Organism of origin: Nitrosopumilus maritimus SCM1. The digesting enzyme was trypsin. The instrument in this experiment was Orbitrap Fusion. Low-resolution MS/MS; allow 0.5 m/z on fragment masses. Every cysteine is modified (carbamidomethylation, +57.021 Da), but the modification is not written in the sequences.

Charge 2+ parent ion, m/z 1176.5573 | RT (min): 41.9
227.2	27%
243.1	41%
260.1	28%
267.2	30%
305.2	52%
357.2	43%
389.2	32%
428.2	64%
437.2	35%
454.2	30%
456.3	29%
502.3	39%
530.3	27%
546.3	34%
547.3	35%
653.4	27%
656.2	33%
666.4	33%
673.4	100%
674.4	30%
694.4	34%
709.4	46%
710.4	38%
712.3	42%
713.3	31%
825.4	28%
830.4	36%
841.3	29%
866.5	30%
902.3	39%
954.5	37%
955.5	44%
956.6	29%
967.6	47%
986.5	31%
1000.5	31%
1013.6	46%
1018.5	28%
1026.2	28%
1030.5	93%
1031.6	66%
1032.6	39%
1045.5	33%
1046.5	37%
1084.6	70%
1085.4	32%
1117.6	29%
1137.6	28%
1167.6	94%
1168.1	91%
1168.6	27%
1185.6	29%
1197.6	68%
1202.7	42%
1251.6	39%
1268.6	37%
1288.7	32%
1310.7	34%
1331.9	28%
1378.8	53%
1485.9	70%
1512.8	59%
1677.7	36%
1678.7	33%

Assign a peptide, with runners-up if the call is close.
EHSMNLQSDILATSDYLESAK
Certainty: firm, 99%
Other contenders: none in contention

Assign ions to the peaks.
{"305.2": "y3", "547.3": "y5", "710.4": "y6", "825.4": "y7", "1013.6": "y9", "1084.6": "y10", "1197.6": "y11", "1310.7": "y12", "1512.8": "y14", "267.2": "b2", "712.3": "b6", "1268.6": "b11", "530.3": "y5-NH3", "694.4": "b6-H2O", "1137.6": "b10-H2O", "1167.6": "p-H2O++", "1085.4": "y10 M+1"}

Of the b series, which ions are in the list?
b2, b6 and b11.